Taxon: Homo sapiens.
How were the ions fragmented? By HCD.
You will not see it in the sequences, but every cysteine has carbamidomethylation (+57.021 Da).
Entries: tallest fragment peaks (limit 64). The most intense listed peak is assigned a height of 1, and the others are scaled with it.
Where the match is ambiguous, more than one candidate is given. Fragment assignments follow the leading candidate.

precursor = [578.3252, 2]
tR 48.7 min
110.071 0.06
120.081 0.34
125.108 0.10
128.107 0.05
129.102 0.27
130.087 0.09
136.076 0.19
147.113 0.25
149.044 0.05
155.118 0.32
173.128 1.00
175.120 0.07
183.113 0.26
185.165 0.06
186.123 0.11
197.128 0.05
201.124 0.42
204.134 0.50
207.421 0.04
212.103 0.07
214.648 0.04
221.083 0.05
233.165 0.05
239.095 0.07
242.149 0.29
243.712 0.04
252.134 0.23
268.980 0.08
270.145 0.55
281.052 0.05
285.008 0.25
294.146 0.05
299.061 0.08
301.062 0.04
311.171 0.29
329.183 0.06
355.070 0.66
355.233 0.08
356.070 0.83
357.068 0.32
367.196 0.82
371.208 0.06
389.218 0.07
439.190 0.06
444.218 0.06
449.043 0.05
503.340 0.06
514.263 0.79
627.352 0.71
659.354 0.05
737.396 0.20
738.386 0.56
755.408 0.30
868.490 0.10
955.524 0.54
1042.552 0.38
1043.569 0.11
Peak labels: {"147.11": "y1", "204.13": "y2", "367.20": "y3", "514.26": "y4", "627.35": "y5", "755.41": "y6", "868.49": "y7", "955.52": "y8", "1042.55": "y9", "201.12": "b2", "129.10": "y1-H2O", "130.09": "y1-NH3", "186.12": "y2-H2O", "738.39": "y6-NH3", "183.11": "b2-H2O", "270.15": "b3-H2O", "173.13": "a2", "242.15": "internal LQ", "311.17": "internal SLQ-H2O", "329.18": "internal SLQ", "355.23": "internal LQL", "389.22": "internal QLF", "120.08": "F immonium", "136.08": "Y immonium"}
Rank 1: LSSLQLFYGK - 99%
Precursor mass error: +2.0 ppm | Species: Homo sapiens